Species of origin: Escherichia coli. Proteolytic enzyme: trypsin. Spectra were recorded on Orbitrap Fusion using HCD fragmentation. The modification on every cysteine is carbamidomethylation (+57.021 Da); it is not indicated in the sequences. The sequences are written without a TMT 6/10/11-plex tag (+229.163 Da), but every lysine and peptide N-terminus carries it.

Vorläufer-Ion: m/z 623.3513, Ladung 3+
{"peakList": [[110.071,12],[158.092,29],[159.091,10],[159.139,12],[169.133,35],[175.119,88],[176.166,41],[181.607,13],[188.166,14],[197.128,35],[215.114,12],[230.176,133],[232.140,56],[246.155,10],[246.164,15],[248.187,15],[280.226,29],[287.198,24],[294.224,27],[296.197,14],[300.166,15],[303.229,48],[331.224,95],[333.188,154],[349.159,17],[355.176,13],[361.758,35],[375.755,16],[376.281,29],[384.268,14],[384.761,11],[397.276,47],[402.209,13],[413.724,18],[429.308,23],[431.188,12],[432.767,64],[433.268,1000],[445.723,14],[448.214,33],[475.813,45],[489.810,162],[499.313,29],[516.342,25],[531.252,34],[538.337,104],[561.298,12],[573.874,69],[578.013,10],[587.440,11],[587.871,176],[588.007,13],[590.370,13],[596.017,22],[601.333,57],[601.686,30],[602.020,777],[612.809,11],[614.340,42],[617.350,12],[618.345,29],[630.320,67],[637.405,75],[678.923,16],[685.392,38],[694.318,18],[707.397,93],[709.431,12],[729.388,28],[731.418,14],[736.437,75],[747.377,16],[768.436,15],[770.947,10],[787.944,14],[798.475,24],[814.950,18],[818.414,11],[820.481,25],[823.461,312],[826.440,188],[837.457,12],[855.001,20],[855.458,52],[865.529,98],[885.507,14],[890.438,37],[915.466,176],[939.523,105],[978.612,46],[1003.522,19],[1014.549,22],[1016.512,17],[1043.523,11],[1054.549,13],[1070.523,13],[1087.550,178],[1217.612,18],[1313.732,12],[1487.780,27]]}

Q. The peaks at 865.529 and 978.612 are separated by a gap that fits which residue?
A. The peaks are 113.083 apart, matching leucine or isoleucine (L/I) with residue mass 113.084.

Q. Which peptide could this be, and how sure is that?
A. {"KYDIPVVM[Oxidation]DSAR": "high"}

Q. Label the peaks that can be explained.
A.
y1-NH3+ 158.092
y1+ 175.119
y2+ 246.155
b1++ 294.224
int(PVV) 296.197
y3+ 333.188
b2++ 375.755
y4-NH3+ 431.188
b3++ 433.268
y8++ 445.723
y4+ 448.214
b4++ 489.810
b5++ 538.337
b1+ 587.440
b6++ 587.871
parent-CH4SO+++ 602.020
parent-H2O+++ 617.350
b7++ 637.405
y6+ 694.318
b9++ 768.436
b3+ 865.529
y8+ 890.438
b4+ 978.612
y9+ 1003.522
Looks chimeric with: TPAWLSEGR [z=2] - y2+ 232.140, b3+ 499.313, b4+ 685.392, b5+ 798.475, b6+ 885.507, b7+ 1014.549